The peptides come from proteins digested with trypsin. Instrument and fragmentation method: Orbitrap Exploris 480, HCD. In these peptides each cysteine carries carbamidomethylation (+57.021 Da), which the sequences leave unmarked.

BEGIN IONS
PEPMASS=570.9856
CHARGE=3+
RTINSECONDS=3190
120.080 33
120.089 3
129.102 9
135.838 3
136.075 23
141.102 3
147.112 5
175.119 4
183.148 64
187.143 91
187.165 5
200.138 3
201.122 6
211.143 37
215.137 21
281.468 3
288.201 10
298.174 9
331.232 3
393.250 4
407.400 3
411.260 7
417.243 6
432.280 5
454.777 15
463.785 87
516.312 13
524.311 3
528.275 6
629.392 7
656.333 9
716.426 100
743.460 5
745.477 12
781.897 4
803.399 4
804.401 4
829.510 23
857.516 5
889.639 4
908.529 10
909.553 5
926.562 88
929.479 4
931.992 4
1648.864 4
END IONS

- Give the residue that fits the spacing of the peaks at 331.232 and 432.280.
  Here the gap is 101.048, a match for threonine (T) with its residue mass of 101.048.

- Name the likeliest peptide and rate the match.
  KQAAEQFYSLLTLAK
Match probability: 99%

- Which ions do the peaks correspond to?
  120.080 is b_2-H2O 2+, 136.075 is imm(Y), 454.777 is y_8 2+, 745.477 is y_7, 129.102 is y_1-H2O, 656.333 is b_6, 528.275 is b_5, 201.122 is y_2-NH3, 432.280 is y_4, 147.112 is y_1, 804.401 is b_7 M+1, 803.399 is b_7, 331.232 is y_3, 200.138 is y_2-H2O

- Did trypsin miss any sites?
  Missed after K1; count 1.

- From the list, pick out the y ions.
  y1, y3, y4, y7 and y8.

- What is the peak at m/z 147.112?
  m/z: 147.112 | Ion: y_1 | Description: the last residue (K), charge 1+

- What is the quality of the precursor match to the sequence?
  Theoretical m/z 570.9857; mass error -0.1 ppm.